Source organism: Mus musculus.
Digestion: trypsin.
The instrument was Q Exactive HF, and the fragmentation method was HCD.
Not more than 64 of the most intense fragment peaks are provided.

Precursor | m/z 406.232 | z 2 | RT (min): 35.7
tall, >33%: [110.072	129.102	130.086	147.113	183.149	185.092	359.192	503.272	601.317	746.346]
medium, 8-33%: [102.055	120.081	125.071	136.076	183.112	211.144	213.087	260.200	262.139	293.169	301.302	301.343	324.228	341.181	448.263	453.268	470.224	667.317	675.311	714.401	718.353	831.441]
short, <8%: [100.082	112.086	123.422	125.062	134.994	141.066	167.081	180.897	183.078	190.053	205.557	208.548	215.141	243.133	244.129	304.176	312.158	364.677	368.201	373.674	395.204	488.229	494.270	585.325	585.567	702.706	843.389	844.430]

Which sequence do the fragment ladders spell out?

The precursor sits at m/z 406.232 with charge 2+, so the neutral mass is 810.449 Da.

In the y series, reading runs from the C-terminus and begins at water plus a proton (19.018):
y1 147.113: +128.095 = K
y2 262.139: +115.026 = D
y3 359.192: +97.053 = P
y4 488.229: +129.037 = E
y5 601.317: +113.088 = L/I
y6 714.401: +113.084 = L/I
Between the last y ion and the whole peptide (MH+): 97.06 = P

b ladder, starting at 1.007 for a proton, read from the N-terminus:
b2 211.144: +210.137 = a gap consistent with L/I + P
b3 324.228: +113.084 = L/I
b4 453.268: +129.040 = E
Remaining mass between the last b ion and MH+ - H2O: 340.18 = a gap (residues unknown)

Peptide matched to the spectrum: PILEPDK, computed mass 810.449 Da. Caveat: nothing in these steps tells L from I.

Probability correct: 0.99
Marked peaks:
imm(E) 102.055
y1-H2O 129.102
y1-NH3 130.086
y1 147.113
a2 183.149
int PD-CO 185.092
b2 211.144
int PD 213.087
int LE-CO 215.141
int LE 243.133
y2-H2O 244.129
y2 262.139
b3 324.228
y3-H2O 341.181
y3 359.192
b4 453.268
y4-H2O 470.224
y4 488.229
y5 601.317
y6 714.401